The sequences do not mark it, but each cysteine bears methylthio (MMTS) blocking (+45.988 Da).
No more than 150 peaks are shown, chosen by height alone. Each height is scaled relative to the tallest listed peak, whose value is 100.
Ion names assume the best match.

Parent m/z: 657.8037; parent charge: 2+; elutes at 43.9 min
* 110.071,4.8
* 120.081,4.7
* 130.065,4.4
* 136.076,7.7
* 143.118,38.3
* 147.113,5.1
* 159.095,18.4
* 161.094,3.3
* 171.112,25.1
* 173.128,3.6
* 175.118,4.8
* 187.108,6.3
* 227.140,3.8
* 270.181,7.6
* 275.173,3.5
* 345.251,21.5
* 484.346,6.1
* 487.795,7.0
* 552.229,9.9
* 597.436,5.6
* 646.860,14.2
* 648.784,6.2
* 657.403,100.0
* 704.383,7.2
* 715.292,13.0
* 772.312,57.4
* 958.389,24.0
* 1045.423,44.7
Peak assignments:
| m/z | ion |
|---|---|
| 136.076 | imm. Y |
| 143.118 | a2 |
| 147.113 | y1 |
| 171.112 | b2 |
| 187.108 | internal VS |
| 270.181 | b3 |
| 275.173 | y2 |
| 552.229 | y5 |
| 715.292 | y6 |
| 772.312 | y7 |
| 958.389 | y8 |
| 1045.423 | y9 |
Best candidate: GIVSWGYGCAQK
Reliability: 99%
PTMs: only the fixed ones; Precursor error: +2.4 ppm; Bond coverage: 8 of 11; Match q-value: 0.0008; Order taken from the database: G1-I2, G8-A10

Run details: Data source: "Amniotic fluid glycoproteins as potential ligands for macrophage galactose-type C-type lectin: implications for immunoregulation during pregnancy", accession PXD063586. The sample analysed here came from Homo sapiens. Recorded for this sample: material: amniotic fluid. Enzyme: trypsin. The data come from Orbitrap Exploris 480.